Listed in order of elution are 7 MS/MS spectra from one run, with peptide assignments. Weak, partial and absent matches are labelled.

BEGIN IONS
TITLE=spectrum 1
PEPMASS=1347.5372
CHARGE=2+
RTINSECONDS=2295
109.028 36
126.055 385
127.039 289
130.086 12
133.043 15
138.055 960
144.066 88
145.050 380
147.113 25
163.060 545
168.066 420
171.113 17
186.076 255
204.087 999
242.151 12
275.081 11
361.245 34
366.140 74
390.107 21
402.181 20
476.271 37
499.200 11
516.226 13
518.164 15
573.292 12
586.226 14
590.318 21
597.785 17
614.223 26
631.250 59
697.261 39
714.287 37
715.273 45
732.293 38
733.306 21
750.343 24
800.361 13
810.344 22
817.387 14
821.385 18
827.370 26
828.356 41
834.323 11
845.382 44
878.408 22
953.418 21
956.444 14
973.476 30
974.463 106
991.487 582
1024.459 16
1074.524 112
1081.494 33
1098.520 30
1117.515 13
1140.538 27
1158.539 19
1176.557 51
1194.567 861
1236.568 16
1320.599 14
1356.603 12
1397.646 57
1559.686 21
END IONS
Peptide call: LGAC[Carbamidomethyl]N[Glycan:HexNAc2Hex8]DTLK (0.90)
What each peak is:
130.086	y1-NH3
133.043	immonium C(cam)
138.055	ox HexNAc fragment
144.066	ox HexNAc fragment
147.113	y1
168.066	ox HexNAc-2H2O
171.113	b2
186.076	ox HexNAc-H2O
204.087	ox HexNAc
242.151	b3
275.081	internal C[Carbamidomethyl]N
361.245	y3
366.140	ox HexHexNAc
390.107	internal C[Carbamidomethyl]ND
402.181	b4
476.271	y4
499.200	b5-NH3
516.226	b5
573.292	y5-NH3
590.318	y5
597.785	Y1++
614.223	b6-NH3
631.250	b6
714.287	b7-H2O
715.273	b7-NH3
732.293	b7
750.343	y6
817.387	a8
821.385	y7
827.370	b8-H2O
828.356	b8-NH3
845.382	b8
878.408	y8
991.487	Y0
1194.567	Y1
1397.646	Y2
1559.686	Y3

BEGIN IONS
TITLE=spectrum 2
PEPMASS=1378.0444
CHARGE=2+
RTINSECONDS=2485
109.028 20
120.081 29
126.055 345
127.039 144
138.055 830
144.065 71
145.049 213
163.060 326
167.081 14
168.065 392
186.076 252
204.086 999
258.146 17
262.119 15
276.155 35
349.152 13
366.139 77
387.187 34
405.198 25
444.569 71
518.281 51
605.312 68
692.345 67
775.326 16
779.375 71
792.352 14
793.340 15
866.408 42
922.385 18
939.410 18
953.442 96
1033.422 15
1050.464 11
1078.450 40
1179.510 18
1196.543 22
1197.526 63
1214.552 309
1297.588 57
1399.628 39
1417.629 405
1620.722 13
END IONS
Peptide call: FN[Glycan:HexNAc2Hex7]SSSSSLEEK (0.90)
What each peak is:
120.081	immonium F
138.055	ox HexNAc fragment
144.065	ox HexNAc fragment
168.065	ox HexNAc-2H2O
186.076	ox HexNAc-H2O
204.086	ox HexNAc
258.146	y2-H2O
262.119	b2
276.155	y2
349.152	b3
366.139	ox HexHexNAc
387.187	y3-H2O
405.198	y3
518.281	y4
605.312	y5
692.345	y6
779.375	y7
792.352	b8-H2O
793.340	b8-NH3
866.408	y8
922.385	b9-NH3
939.410	b9
953.442	y9
1050.464	y10-NH3
1214.552	Y0
1417.629	Y1
1620.722	Y2

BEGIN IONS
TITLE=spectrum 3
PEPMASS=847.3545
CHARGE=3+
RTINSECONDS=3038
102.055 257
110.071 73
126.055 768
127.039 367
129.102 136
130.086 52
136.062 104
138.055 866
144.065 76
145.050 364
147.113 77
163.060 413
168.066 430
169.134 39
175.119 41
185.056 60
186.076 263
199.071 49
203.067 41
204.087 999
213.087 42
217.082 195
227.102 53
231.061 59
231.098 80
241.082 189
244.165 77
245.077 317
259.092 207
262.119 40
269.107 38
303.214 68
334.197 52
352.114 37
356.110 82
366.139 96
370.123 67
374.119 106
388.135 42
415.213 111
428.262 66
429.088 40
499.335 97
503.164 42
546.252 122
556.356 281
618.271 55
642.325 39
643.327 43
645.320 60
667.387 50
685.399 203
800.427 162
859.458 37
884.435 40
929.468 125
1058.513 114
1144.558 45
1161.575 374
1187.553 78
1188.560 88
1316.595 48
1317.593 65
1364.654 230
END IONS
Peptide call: N[Glycan:HexNAc2Hex6]STTLVMHMK (0.90)
What each peak is:
110.071	immonium H
129.102	y1-H2O
130.086	y1-NH3
138.055	ox HexNAc fragment
144.065	ox HexNAc fragment
147.113	y1
168.066	ox HexNAc-2H2O
185.056	b2-NH3
186.076	ox HexNAc-H2O
204.087	ox HexNAc
366.139	ox HexHexNAc
415.213	y3
546.252	y4
645.320	y5
859.458	y7
884.435	b8
1161.575	Y0
1364.654	Y1

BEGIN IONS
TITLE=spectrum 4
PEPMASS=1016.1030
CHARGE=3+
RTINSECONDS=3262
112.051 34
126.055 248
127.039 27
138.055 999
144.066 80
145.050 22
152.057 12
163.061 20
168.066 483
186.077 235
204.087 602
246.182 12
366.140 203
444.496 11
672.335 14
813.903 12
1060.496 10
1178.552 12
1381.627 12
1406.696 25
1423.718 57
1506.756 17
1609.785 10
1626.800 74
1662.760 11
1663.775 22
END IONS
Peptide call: no reliable match

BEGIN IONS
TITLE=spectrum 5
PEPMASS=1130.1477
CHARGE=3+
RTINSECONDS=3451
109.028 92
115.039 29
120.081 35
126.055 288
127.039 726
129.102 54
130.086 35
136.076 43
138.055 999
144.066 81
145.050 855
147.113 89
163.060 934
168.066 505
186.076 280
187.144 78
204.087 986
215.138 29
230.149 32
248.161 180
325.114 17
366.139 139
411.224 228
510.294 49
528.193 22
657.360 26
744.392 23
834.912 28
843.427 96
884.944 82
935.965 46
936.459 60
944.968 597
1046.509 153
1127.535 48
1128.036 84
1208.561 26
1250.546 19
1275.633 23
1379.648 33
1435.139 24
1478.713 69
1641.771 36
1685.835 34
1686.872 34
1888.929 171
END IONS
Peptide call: TIEQERN[Glycan:HexNAc2Hex8]ASFVYTK (0.90)
What each peak is:
120.081	immonium F
129.102	y1-H2O
130.086	y1-NH3
136.076	immonium Y
138.055	ox HexNAc fragment
144.066	ox HexNAc fragment
147.113	y1
168.066	ox HexNAc-2H2O
186.076	ox HexNAc-H2O
187.144	a2
204.087	ox HexNAc
215.138	b2
230.149	y2-H2O
248.161	y2
366.139	ox HexHexNAc
411.224	y3
510.294	y4
528.193	ox Hex2HexNAc
657.360	y5
744.392	y6
843.427	Y0++
944.968	Y1++
1046.509	Y2++
1127.535	Y3++
1128.036	Y3++ M+1
1208.561	Y4++
1275.633	b11
1685.835	Y0
1888.929	Y1

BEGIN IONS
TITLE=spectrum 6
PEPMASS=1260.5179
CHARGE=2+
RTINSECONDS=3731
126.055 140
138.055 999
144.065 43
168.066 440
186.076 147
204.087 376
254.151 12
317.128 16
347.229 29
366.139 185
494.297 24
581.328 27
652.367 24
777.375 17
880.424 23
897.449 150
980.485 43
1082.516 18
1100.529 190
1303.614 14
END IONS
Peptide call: MN[Glycan:HexNAc4Hex5]ASFSLK (0.90)
What each peak is:
138.055	ox HexNAc fragment
144.065	ox HexNAc fragment
168.066	ox HexNAc-2H2O
186.076	ox HexNAc-H2O
204.087	ox HexNAc
317.128	b3
347.229	y3
366.139	ox HexHexNAc
494.297	y4
581.328	y5
652.367	y6
897.449	Y0
1100.529	Y1
1303.614	Y2

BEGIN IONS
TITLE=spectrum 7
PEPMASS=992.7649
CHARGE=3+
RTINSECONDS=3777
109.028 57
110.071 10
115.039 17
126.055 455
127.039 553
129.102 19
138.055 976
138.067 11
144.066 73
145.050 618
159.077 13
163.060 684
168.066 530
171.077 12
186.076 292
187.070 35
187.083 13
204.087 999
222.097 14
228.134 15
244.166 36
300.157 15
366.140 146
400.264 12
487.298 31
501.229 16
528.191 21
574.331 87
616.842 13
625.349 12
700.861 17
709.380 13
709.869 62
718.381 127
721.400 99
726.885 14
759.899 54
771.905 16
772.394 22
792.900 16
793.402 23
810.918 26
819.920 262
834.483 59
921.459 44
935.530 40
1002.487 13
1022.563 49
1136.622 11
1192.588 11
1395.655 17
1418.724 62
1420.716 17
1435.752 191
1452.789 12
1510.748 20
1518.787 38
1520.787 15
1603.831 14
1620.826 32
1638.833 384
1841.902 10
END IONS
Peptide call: GELN[Glycan:HexNAc2Hex7]STLFSSRPK (0.90)
What each peak is:
129.102	y1-H2O
138.055	ox HexNAc fragment
144.066	ox HexNAc fragment
159.077	a2
168.066	ox HexNAc-2H2O
186.076	ox HexNAc-H2O
187.070	b2
204.087	ox HexNAc
228.134	internal LN
244.166	y2
300.157	b3
366.140	ox HexHexNAc
400.264	y3
487.298	y4
501.229	b5
528.191	ox Hex2HexNAc
574.331	y5
625.349	y11++
718.381	Y0++
721.400	y6
819.920	Y1++
834.483	y7
921.459	Y2++
935.530	y8
1002.487	Y3++
1022.563	y9
1192.588	b11
1435.752	Y0
1638.833	Y1
1841.902	Y2

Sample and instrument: The sample derives from Mus musculus. Experimental condition: material: liver. Peptides were generated by digestion with trypsin. MS used: LTQ Orbitrap Velos.